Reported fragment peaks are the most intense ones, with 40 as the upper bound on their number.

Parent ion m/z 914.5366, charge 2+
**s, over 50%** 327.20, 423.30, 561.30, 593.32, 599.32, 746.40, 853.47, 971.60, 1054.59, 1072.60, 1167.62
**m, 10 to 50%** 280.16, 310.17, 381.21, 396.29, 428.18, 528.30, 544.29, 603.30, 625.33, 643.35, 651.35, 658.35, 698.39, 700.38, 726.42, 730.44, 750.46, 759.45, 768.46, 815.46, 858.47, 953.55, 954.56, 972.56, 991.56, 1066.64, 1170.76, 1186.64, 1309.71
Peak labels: 327.20 (b(3)+ +NVI); 561.30 (b(5)+ +FS); 658.35 (b(6)+ +P); 858.47 (b(8)+ +LS); 1072.60 (b(10)+ +IT); 953.55 (b(9)-H2O+); 1054.59 (b(10)-H2O+); 423.30 (internal PLVL); 643.35 (internal PLSITM); 954.56 (b(9)-H2O+ isotope)
Possible sequences: {"NVIFSPLSITMPLVLLA": 0.70, "anything else": 0.30}

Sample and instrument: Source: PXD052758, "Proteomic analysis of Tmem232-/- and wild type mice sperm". Source species: Mus musculus. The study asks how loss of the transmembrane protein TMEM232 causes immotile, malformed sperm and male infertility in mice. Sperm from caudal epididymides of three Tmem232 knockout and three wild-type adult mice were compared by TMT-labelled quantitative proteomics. Sample conditions: material: sperm from caudal epididymis; time: 8 weeks old; multiplexed genotypes: Tmem232 knockout and wild type. Protein digestion was performed with trypsin. The mass spectrometer was timsTOF Pro. Peaks come from MaxQuant's processed lists, in which most multiply charged fragments are given as 1+.